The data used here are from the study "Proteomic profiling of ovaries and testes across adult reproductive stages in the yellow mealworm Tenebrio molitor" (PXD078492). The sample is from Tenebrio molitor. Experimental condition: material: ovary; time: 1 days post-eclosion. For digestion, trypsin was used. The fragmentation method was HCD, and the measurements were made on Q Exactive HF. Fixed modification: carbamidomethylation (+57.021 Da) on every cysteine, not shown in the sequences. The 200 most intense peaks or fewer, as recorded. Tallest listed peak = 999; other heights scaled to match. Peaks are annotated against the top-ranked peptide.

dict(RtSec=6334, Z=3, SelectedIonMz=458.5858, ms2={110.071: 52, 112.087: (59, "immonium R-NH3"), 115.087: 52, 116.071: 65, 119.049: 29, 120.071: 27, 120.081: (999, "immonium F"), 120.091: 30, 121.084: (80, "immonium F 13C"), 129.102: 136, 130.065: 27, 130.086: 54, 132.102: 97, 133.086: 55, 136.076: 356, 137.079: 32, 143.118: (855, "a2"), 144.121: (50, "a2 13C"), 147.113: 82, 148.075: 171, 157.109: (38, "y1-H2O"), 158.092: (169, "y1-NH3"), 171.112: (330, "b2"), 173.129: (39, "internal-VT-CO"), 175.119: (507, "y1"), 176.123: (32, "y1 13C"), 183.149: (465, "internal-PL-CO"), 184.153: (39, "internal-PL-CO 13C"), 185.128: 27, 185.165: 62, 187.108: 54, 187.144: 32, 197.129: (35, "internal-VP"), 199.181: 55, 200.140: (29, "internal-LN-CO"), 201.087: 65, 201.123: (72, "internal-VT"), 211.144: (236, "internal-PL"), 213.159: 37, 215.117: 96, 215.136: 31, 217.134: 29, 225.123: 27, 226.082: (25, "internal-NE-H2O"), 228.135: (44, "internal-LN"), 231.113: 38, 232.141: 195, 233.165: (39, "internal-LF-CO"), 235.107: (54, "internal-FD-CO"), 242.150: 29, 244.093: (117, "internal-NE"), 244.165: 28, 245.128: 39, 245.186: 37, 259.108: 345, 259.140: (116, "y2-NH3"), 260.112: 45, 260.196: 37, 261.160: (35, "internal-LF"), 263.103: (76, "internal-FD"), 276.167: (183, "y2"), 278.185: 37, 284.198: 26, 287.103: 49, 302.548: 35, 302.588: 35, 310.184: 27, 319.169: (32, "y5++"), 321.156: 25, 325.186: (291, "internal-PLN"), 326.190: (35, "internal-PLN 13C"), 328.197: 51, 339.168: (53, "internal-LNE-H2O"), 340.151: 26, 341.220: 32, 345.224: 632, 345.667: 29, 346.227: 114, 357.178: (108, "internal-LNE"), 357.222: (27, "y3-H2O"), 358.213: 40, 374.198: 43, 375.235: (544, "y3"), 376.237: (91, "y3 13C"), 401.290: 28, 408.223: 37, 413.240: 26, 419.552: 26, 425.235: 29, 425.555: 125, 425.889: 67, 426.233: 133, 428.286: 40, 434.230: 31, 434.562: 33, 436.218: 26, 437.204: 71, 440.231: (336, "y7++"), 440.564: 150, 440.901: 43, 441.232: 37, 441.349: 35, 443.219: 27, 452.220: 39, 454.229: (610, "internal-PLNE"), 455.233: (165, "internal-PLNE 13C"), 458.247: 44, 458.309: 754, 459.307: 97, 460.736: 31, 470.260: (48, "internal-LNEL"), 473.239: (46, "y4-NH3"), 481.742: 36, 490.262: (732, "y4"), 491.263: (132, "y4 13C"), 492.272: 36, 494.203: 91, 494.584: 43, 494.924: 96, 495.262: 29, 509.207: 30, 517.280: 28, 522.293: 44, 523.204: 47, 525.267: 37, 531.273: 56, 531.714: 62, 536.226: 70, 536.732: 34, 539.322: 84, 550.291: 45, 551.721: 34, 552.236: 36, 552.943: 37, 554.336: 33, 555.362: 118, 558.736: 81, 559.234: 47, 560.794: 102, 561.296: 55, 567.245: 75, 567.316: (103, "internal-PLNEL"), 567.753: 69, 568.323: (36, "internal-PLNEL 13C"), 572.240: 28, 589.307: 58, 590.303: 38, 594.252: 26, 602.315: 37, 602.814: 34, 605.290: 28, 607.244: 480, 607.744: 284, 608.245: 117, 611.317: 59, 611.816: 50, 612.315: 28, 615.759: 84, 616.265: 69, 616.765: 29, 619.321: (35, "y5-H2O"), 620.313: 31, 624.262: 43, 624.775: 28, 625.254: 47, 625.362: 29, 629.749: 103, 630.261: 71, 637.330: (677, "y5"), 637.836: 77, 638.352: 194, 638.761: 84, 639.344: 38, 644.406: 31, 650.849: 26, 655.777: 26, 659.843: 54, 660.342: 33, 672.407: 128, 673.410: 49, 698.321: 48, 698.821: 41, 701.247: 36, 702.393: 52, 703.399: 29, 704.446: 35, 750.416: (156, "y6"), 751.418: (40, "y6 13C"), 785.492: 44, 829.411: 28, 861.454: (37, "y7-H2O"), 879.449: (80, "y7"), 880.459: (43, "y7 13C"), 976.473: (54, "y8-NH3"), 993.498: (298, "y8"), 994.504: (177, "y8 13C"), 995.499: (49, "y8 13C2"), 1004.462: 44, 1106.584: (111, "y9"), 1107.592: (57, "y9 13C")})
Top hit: AVPLNELFDVTR
Reliability: 0.99
Modifications: none | Elemental formula: C62H100N16O19 | Cleavages seen: 10 of 11 | Protein match: GH18 domain-containing protein (GEV33_010561, A0A8J6HD61) | Location: 67-78 | Organism: Tenebrio molitor | Precursor neutral mass: 1372.736 Da | Order not fixed by the main ion series: A1-V2